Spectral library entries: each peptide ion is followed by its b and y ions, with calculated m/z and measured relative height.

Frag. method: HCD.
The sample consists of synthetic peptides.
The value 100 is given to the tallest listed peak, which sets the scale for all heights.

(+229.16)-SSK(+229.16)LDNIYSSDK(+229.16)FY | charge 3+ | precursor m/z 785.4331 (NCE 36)
182.081   3 [y1] / 317.202   6 [b1] / 329.150   1 [y2] / 381.250   8 [b3++]
404.234   4 [b2] / 437.792   5 [b4++] / 495.305   100 [b5++] / 552.327   62 [b6++]
608.869   26 [b7++] / 686.407   33 [y3] / 690.400   12 [b8++] / 733.916   4 [b9++]
761.492   3 [b3] / 777.432   3 [b10++] / 801.434   7 [y4] / 834.946   16 [b11++]
888.466   9 [y5] / 975.498   17 [y6] / 989.603   6 [b5] / 1019.549   2 [y13++]
1103.646   7 [b6] / 1138.562   13 [y7] / 1216.730   2 [b7] / 1251.646   2 [y8]
1365.689   5 [y9]

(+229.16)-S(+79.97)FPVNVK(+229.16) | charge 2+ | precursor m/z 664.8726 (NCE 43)
376.276   100 [y1] / 393.258   5 [y5++] / 397.169   34 [b1] / 475.344   41 [y2]
589.387   74 [y3] / 688.456   17 [y4] / 785.508   68 [y5] / 932.577   10 [y6]

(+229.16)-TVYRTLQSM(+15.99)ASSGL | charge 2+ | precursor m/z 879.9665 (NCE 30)
132.102   21 [y1] / 189.123   50 [y2] / 276.155   41 [y3] / 331.218   71 [b1]
363.187   29 [y4] / 430.286   50 [b2] / 434.225   17 [y5] / 546.324   40 [b7++]
589.840   41 [b8++] / 593.350   23 [b3] / 663.358   50 [b9++] / 698.876   59 [b10++]
742.392   100 [b11++] / 749.451   17 [b4] / 785.908   84 [b12++] / 814.419   76 [b13++]
850.498   16 [b5] / 963.582   27 [b6] / 1091.641   44 [b7] / 1178.673   20 [b8]
1325.708   11 [b9] / 1329.647   14 [y12] / 1396.746   10 [b10]

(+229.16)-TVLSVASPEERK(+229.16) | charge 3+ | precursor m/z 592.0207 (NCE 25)
266.692   38 [y2++] / 331.218   100 [b1] / 376.276   11 [y1] / 430.286   11 [b2]
444.261   9 [y5++] / 487.777   4 [y6++] / 523.296   6 [y7++] / 543.370   7 [b3]
572.830   7 [y8++] / 616.346   18 [y9++] / 630.402   10 [b4] / 672.888   24 [y10++]
699.893   9 [b11++] / 722.422   29 [y11++] / 800.508   15 [b6] / 887.540   24 [b7]
974.547   4 [y6] / 1045.584   4 [y7] / 1113.635   26 [b9] / 1242.678   13 [b10]

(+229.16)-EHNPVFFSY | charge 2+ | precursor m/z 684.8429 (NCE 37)
182.081   10 [y1] / 269.113   14 [y2] / 354.187   76 [b4++] / 359.213   11 [b1]
403.722   30 [b5++] / 477.256   4 [b6++] / 496.272   38 [b2] / 610.315   100 [b3]
707.367   13 [b4] / 806.436   14 [b5] / 953.504   6 [b6]

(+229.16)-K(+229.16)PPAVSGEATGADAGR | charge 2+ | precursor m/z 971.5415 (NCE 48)
175.119   41 [y1] / 232.140   8 [y2] / 303.178   100 [y3] / 418.204   6 [y4]
489.242   2 [y5] / 546.263   7 [y6] / 587.428   34 [b1] / 612.871   7 [b8++]
647.311   6 [y7] / 648.390   2 [b9++] / 684.481   2 [b2] / 718.348   12 [y8]
852.571   2 [b4] / 904.412   4 [y10] / 991.444   5 [y11] / 1090.512   3 [y12]
1161.549   3 [y13] / 1258.602   3 [y14] / 1355.655   9 [y15]

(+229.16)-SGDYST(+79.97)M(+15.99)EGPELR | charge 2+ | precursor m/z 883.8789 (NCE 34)
175.119   36 [y1] / 288.203   60 [y2] / 317.202   16 [b1] / 374.224   6 [b2]
489.251   100 [b3] / 514.298   12 [y4] / 571.320   66 [y5] / 652.314   22 [b4]
700.362   10 [y6] / 739.346   11 [b5] / 847.398   10 [y7] / 1196.438   2 [b8]

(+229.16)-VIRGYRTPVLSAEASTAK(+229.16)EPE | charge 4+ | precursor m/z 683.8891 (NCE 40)
148.060   14 [y1] / 245.113   100 [y2] / 299.716   4 [b3++] / 325.541   1 [b6+++]
329.239   9 [b1] / 424.598   4 [b9+++] / 442.323   3 [b2] / 462.292   8 [b10+++]
487.809   5 [b6++] / 491.303   23 [b11+++] / 514.982   18 [b12+++] / 538.332   2 [b7++]
557.996   68 [b13+++] / 581.675   21 [b14+++] / 586.859   1 [b8++] / 598.424   2 [b3]
610.686   4 [b15+++] / 636.393   7 [b9++] / 644.369   1 [b16+++] / 692.935   4 [b10++]
731.414   16 [y4] / 736.451   12 [b11++] / 771.970   11 [b12++] / 787.134   9 [b18+++]
802.451   14 [y5] / 830.148   5 [b19+++] / 836.491   34 [b13++] / 872.009   7 [b14++]
903.498   6 [y6] / 915.525   3 [b15++] / 966.049   2 [b16++] / 990.531   4 [y7]
1001.568   3 [b17++] / 1061.568   2 [y8]

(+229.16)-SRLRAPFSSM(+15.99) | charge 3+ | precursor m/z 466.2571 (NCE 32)
166.053   96 [y1] / 237.155   12 [b2++] / 253.085   39 [y2] / 340.117   6 [y3]
371.748   29 [b4++] / 407.266   16 [b5++] / 455.793   8 [b6++] / 473.303   4 [b2]
529.327   63 [b7++] / 572.843   82 [b8++] / 584.238   10 [y5] / 616.359   100 [b9++]

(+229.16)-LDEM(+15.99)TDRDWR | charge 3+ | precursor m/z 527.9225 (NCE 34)
175.119   7 [y1] / 316.667   10 [y4++] / 343.254   2 [b1] / 361.198   100 [y2]
374.180   3 [y5++] / 458.281   17 [b2] / 476.225   2 [y3] / 498.222   1 [y7++]
562.743   2 [y8++] / 587.324   10 [b3] / 611.285   27 [b8++]

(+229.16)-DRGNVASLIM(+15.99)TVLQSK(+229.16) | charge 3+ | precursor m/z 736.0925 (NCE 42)
232.158   2 [y2++] / 251.153   2 [b2++] / 336.685   4 [b4++] / 345.197   5 [b1]
376.276   54 [y1] / 386.219   4 [b5++] / 421.738   21 [b6++] / 463.308   93 [y2]
465.254   78 [b7++] / 501.298   4 [b2] / 521.796   100 [b8++] / 558.320   1 [b3]
578.338   58 [b9++] / 591.366   67 [y3] / 651.856   31 [b10++] / 672.363   3 [b4]
702.379   10 [b11++] / 704.450   69 [y4] / 718.423   2 [y11++] / 751.914   1 [b12++]
771.431   5 [b5] / 803.519   16 [y5] / 842.468   5 [b6] / 904.567   12 [y6]
929.500   19 [b7] / 1042.584   23 [b8] / 1155.668   7 [b9]

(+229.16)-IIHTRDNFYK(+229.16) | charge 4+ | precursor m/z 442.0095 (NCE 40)
284.187   2 [b5+++] / 297.202   5 [b3++] / 322.529   10 [b6+++] / 343.254   49 [b1]
347.726   3 [b4++] / 360.543   3 [b7+++] / 376.276   100 [y1] / 425.777   5 [b5++]
456.338   35 [b2] / 483.290   24 [b6++] / 536.293   2 [y6++] / 539.339   36 [y2]
540.312   48 [b7++] / 586.817   9 [y7++] / 593.397   6 [b3] / 613.846   2 [b8++]
655.346   3 [y8++] / 686.407   2 [y3] / 694.445   2 [b4] / 800.450   2 [y4]
915.477   2 [y5]

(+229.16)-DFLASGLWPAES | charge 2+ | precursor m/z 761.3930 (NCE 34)
235.092   12 [y2] / 306.130   6 [y3] / 345.197   9 [b1] / 403.182   61 [y4]
492.266   13 [b2] / 605.350   21 [b3] / 676.387   21 [b4] / 763.419   13 [b5]
820.440   66 [b6] / 933.524   100 [b7] / 1119.604   26 [b8]